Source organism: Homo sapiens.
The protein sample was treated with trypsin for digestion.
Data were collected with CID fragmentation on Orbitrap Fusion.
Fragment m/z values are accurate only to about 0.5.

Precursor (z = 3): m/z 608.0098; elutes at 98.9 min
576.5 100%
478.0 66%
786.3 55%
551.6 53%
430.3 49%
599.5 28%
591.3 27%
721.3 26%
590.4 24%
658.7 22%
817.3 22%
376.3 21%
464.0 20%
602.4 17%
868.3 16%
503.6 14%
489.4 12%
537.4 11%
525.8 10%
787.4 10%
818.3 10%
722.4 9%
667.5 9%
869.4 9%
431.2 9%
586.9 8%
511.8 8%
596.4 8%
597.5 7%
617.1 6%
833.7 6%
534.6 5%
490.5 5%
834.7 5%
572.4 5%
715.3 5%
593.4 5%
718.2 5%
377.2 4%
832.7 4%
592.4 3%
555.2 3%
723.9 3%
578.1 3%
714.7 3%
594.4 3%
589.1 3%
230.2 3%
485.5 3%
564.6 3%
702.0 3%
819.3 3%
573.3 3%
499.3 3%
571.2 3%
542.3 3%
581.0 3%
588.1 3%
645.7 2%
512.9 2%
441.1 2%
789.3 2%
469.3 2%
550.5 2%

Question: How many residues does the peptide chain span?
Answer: A total of 11 residues.

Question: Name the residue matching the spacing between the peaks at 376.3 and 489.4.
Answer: Gap 113.1: leucine or isoleucine (L/I), residue mass 113.1.

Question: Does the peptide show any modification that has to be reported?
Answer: Yes, it has a TMT 6/10/11-plex tag on the N-terminus, carbamidomethylation on C4 and a TMT 6/10/11-plex tag on K11.

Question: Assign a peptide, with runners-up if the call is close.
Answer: [TMT6plex]-IQSC[Carbamidomethyl]VHFMTLK[TMT6plex]
ID confidence: 0.99

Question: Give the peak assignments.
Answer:
b6++: 478.0
b7++: 551.6
y4: 721.3
y3: 590.4
b5: 817.3
y1: 376.3
y5: 868.3
y6++: 503.6
y2: 489.4
b5 13C: 818.3
y4 13C: 722.4
b9++ or y9-H2O++: 667.5
y5 13C: 869.4
y3-H2O: 572.4
b4: 718.2
y1 13C: 377.2
b10++: 723.9

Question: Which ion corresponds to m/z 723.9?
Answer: m/z 723.9 is labelled b10++, which refers to the first 10 residues (IQSCVHFMTL), charge 2+.

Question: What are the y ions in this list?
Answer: y1, y2, y3, y4, y5 and y6.

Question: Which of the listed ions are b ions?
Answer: b4, b5, b6, b7 and b10.